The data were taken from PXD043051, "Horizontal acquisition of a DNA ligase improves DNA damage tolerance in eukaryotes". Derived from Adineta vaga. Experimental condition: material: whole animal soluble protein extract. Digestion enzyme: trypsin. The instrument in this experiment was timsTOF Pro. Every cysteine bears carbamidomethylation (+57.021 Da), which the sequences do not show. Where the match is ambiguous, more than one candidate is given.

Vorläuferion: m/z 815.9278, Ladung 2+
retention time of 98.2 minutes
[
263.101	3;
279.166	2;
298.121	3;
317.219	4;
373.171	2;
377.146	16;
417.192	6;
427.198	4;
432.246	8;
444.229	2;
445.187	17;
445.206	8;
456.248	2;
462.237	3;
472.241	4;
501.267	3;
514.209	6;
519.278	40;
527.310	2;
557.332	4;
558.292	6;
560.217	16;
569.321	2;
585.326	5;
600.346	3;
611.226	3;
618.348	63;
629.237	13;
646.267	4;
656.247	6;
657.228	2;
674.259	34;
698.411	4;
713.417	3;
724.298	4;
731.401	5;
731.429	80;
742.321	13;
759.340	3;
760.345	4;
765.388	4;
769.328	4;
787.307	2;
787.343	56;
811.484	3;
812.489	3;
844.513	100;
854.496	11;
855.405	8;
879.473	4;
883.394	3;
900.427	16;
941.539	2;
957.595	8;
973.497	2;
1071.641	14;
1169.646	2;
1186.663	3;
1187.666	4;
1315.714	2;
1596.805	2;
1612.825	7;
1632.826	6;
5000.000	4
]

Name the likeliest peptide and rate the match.
(pyro)-QWFDNIIIVSDGLK - 99%

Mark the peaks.
internal FD 263.101, b(2) 298.121, y(3) 317.219, internal SDGL 373.171, internal FDN 377.146, a(3) 417.192, y(4) 432.246, b(3) 445.187, internal DNII 456.248, y(5)-H2O 501.267, y(5) 519.278, b(4) 560.217, y(11)-NH3(2+) 585.326, y(6) 618.348, a(5) 646.267, b(5)-H2O 656.247, b(5)-NH3 657.228, b(5) 674.259, y(7)-H2O 713.417, y(7) 731.429, b(6)-H2O 769.328, b(6) 787.343, y(8) 844.513, b(7)-NH3 883.394, b(7) 900.427, y(9) 957.595, y(10) 1071.641, y(11)-NH3 1169.646, y(11) 1186.663, y(11) 13C 1187.666, y(12)-H2O 1315.714